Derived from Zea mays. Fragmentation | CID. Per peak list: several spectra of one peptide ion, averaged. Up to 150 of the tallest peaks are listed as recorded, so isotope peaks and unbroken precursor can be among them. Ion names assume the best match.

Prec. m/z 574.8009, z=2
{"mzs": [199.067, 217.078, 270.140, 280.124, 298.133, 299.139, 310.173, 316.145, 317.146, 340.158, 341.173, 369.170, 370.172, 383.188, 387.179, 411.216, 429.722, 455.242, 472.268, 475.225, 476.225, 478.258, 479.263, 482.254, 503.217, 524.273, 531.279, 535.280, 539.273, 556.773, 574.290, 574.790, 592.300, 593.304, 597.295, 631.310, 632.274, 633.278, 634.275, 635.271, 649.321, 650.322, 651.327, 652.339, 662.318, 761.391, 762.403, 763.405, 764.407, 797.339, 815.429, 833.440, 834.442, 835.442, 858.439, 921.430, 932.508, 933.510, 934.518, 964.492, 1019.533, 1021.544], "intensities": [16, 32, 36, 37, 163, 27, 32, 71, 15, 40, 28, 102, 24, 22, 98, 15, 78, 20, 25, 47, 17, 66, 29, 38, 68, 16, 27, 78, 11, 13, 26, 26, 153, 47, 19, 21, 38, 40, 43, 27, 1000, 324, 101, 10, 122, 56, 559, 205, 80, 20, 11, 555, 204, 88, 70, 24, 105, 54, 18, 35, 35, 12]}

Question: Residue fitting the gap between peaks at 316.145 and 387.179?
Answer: It works out to 71.034, which fits alanine (A) (residue mass 71.037).

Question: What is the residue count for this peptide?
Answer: It contains 12 residues.

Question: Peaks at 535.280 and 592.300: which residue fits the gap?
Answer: The gap amounts to 57.020; the matching residue is glycine (G) at residue mass 57.021.

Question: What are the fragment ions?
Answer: 310.17 is y2, 478.26 is y4, 535.28 is y5, 592.30 is y6, 649.32 is y7, 762.40 is y8, 833.44 is y9, 932.51 is y10, 1019.53 is y11, 217.08 is b2, 316.15 is b3, 387.18 is b4, 199.07 is b2-H2O, 298.13 is b3-H2O, 369.17 is b4-H2O, 482.25 is b5-H2O, 539.27 is b6-H2O, 574.79 is prec++, 299.14 is b3-H2O M+1, 317.15 is b3 M+1, 370.17 is b4-H2O M+1, 479.26 is y4 M+1, 593.30 is y6 M+1, 650.32 is y7 M+1, 651.33 is y7 M+2, 652.34 is y7 M+3, 763.41 is y8 M+1, 764.41 is y8 M+2, 834.44 is y9 M+1, 835.44 is y9 M+2, 933.51 is y10 M+1, 934.52 is y10 M+2

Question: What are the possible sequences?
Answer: ESVALGGGPAYK
Estimated probability: 99%

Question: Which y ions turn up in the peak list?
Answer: y2, y4, y5, y6, y7, y8, y9, y10 and y11.